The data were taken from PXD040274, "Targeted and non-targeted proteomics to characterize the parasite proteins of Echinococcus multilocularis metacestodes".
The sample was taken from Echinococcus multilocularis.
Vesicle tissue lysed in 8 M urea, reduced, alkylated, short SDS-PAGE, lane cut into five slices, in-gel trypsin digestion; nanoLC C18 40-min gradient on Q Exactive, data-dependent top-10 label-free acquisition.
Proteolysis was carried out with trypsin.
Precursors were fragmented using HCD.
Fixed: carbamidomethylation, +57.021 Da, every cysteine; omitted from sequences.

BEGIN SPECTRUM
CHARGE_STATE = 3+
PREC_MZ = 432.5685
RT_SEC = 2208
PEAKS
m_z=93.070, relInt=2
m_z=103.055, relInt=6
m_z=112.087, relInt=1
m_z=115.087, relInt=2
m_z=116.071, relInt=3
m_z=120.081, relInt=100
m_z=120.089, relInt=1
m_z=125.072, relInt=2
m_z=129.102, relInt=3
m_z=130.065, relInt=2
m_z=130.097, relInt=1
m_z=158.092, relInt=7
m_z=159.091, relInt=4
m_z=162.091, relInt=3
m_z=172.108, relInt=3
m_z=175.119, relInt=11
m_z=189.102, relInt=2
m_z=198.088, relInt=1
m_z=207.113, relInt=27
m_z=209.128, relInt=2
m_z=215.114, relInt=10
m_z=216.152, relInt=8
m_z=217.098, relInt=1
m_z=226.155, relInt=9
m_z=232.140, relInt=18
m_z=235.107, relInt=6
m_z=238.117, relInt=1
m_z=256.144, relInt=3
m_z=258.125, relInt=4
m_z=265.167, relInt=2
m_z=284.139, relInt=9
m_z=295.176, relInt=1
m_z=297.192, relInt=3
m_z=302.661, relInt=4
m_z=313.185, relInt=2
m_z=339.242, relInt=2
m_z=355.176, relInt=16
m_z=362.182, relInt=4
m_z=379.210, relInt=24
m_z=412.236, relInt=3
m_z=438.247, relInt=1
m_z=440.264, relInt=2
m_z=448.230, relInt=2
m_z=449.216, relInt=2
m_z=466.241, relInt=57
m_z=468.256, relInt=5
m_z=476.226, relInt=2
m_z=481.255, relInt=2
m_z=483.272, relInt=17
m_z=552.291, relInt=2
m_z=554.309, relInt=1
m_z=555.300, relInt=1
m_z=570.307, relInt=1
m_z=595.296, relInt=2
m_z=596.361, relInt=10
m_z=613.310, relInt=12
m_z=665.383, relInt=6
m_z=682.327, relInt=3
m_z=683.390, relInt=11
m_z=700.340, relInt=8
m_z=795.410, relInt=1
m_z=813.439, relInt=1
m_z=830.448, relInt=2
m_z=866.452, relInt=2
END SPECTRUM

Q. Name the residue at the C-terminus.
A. Arginine, symbol R.

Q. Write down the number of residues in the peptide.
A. The peptide has 11 residues.

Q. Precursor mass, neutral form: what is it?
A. 1294.684 Da, the result of (m/z minus 1.00728) times 3.

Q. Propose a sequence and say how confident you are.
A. KPWALSFSFGR, probability 99%

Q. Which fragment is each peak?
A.
* 175.119 = y1+
* 232.140 = y2+
* 379.210 = y3+
* 466.241 = y4+
* 613.310 = y5+
* 700.340 = y6+
* 226.155 = b2+
* 412.236 = b3+
* 483.272 = b4+
* 596.361 = b5+
* 683.390 = b6+
* 830.448 = b7+
* 158.092 = y1-NH3+
* 215.114 = y2-NH3+
* 362.182 = y3-NH3+
* 448.230 = y4-H2O+
* 449.216 = y4-NH3+
* 595.296 = y5-H2O+
* 682.327 = y6-H2O+
* 795.410 = y7-H2O+
* 866.452 = y8-H2O+
* 209.128 = b2-NH3+
* 665.383 = b6-H2O+
* 552.291 = b10-H2O++
* 207.113 = int. SF-CO
* 217.098 = int. SF-H2O
* 235.107 = int. SF
* 256.144 = int. PW-CO
* 258.125 = int. WA
* 284.139 = int. PW
* 355.176 = int. PWA
* 112.087 = immonium R-NH3
* 120.081 = immonium F
* 159.091 = immonium W

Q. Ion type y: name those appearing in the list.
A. y1, y2, y3, y4, y5 and y6.

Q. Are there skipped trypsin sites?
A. No.

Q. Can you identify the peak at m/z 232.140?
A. The ion y2+ accounts for m/z 232.140: the last 2 residues (GR), charge 1+.

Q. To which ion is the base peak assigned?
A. The ion immonium F gives the peak at m/z 120.081; it corresponds to the immonium ion of phenylalanine.